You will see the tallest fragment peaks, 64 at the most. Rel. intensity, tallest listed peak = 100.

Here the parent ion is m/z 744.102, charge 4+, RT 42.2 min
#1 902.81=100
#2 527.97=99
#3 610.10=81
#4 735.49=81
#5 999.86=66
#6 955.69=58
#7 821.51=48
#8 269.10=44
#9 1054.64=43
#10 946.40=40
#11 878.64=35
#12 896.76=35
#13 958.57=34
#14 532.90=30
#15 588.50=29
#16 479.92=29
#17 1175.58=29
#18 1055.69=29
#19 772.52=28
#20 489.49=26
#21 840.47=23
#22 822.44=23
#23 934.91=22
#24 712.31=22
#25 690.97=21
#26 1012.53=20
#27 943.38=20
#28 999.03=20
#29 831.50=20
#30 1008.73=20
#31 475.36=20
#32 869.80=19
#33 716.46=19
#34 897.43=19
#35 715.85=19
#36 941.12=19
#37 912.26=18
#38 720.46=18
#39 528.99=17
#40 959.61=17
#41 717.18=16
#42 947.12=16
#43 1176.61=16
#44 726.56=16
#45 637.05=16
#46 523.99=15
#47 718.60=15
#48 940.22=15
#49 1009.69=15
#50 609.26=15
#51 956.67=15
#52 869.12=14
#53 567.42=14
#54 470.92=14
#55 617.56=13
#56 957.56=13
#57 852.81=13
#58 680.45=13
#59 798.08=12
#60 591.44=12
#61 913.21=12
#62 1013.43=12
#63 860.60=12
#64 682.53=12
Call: HMTIWGNHSSTQYPDLFHTEVC[Carbamidomethyl]GKK
Estimated probability: 0.99
Modifications: carbamidomethylation on C22; Chemical formula: C131H193N37O39S2; Monoisotopic mass: 2972.3698 Da; Matched intensity: 49%; Backbone bonds with an ion: 16 of 24; Measured neutral mass: 2972.379 Da; Order taken from the database: T3-G6, T11-Q12, P14-D15, V21-K24
Fragment matches: 269.10 b2 | 475.36 y4-NH3 | 479.92 y8²⁺ | 489.49 b8²⁺ | 532.90 b9²⁺ | 591.44 y5 | 610.10 y10²⁺ | 690.97 b12²⁺ | 715.85 y12²⁺ | 718.60 b18³⁺ | 720.46 y6 | 726.56 b6 | 772.52 b13²⁺ | 821.51 y7 | 822.44 y7 M+1 | 840.47 b7 | 878.64 b15²⁺ | 902.81 y23³⁺ | 912.26 y15²⁺ | 934.91 b16²⁺ | 943.38 b24³⁺ | 946.40 y24³⁺ | 955.69 y16²⁺ | 958.57 y8 | 959.61 y8 M+1 | 999.03 y17²⁺ | 1008.73 b17²⁺

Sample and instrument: The sample was sourced from Cutibacterium granulosum DSM 20700. The proteins underwent trypsin digestion. The mass spectrometer used was Orbitrap Fusion Lumos, with CID as the fragmentation method. Expect fragment mass errors of up to 0.5 m/z.